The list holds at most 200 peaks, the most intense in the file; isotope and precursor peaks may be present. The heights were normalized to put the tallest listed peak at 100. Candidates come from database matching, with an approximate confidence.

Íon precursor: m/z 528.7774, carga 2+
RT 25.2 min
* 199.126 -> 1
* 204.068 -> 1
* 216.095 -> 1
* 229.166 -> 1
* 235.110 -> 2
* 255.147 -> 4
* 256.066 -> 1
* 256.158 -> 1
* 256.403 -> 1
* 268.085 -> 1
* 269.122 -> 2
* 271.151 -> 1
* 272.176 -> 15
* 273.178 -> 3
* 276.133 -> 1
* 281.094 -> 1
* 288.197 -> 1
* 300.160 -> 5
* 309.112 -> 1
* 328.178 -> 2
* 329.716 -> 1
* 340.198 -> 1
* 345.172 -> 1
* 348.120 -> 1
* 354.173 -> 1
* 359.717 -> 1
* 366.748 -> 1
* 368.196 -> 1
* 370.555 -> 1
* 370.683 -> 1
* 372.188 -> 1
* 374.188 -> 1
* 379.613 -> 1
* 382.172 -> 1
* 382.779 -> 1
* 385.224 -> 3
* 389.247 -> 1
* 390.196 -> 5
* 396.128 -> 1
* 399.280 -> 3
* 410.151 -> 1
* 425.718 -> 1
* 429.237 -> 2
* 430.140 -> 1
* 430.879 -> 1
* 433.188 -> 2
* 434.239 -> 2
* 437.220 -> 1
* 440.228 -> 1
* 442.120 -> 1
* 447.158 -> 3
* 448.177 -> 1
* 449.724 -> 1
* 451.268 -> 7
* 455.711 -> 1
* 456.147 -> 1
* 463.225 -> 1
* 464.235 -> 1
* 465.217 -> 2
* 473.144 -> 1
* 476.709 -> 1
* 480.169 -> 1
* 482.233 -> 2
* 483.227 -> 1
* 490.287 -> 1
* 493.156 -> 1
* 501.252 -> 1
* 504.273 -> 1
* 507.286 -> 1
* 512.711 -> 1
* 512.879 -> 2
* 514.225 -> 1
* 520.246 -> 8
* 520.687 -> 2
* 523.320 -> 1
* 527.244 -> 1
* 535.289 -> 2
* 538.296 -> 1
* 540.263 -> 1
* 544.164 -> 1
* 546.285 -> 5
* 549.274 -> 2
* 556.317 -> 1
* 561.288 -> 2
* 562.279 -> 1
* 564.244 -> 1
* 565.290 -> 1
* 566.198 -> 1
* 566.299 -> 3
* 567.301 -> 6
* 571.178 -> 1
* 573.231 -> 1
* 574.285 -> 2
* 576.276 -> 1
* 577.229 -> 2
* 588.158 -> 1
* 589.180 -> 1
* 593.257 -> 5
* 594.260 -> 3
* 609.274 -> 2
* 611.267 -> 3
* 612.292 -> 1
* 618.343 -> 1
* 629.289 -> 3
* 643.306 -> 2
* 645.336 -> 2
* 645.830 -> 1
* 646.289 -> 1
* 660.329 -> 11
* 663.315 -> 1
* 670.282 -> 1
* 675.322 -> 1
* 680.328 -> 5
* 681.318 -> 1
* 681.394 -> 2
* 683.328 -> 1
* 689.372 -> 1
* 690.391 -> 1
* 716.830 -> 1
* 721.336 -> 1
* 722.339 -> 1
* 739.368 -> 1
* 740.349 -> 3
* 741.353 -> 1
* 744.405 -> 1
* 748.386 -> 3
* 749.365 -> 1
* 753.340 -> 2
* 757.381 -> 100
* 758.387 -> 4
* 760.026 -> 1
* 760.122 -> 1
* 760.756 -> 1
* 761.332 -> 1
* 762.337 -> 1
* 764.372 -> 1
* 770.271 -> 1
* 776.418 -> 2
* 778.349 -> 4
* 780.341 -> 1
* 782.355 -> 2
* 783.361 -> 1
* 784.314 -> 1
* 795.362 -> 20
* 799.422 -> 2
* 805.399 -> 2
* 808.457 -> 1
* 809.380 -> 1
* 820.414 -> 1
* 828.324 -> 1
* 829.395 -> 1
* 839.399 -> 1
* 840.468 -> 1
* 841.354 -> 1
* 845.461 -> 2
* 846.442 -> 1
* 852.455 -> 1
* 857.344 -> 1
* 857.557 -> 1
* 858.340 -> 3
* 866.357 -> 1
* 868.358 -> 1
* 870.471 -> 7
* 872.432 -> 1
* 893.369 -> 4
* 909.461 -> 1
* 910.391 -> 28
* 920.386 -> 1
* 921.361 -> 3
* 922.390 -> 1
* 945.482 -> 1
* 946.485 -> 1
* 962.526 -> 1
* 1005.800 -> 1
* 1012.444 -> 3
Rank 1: WLPNGVNEK
Certainty: 0.99
Mods: none
Bond coverage: 5 of 8
Protein match: Alpha-glycosyltransferase-like protein Glycosyltransferase family 4 (Fjoh_0338, A5FN53)
Measured neutral mass: 1055.540 Da
Residues the ladder does not order: G5-V6, N7-K9
Annotation:
- y(3), 390.196
- y(5), 546.285
- y(6), 660.329
- y(7), 757.381
- y(8), 870.471
- y(3)-H2O, 372.188
- y(6)-NH3, 643.306
- y(7)-H2O, 739.368
- y(7)-NH3, 740.349
- y(7)-NH3^2, 370.683
- y(8)-H2O, 852.455
- b(7)-NH3, 764.372
- a(2), 272.176
- internal PNG, 269.122
- internal PNGVN, 482.233
- a(2) M+1, 273.178
- y(7)-NH3 M+1, 741.353
- y(7) M+1, 758.387

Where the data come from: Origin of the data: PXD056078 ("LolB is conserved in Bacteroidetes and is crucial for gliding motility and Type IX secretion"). Sample origin: Flavobacterium johnsoniae. Protease: trypsin. What were the spectra measured on? timsTOF Pro.